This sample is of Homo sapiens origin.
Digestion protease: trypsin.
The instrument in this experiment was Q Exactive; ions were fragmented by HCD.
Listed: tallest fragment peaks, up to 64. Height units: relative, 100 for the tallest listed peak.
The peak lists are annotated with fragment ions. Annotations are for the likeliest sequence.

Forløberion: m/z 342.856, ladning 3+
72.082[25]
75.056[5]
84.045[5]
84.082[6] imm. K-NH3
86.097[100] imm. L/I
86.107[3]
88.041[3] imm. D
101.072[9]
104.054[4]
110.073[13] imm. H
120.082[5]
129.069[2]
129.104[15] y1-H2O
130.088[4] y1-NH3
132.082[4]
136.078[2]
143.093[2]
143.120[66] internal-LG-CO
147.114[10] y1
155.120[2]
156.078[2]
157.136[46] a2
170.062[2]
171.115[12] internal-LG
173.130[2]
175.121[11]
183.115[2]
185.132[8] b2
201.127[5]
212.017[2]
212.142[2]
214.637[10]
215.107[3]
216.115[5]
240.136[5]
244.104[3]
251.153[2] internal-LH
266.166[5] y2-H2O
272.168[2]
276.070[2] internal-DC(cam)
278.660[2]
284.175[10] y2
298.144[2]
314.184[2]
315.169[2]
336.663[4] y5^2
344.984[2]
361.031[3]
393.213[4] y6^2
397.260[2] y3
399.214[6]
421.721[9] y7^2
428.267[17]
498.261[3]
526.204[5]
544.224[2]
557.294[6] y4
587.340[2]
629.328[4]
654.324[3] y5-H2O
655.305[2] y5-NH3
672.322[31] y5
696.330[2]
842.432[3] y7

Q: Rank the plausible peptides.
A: ALGIDC(cam)LHK
Conf.: confident, 99%
Next best: n/a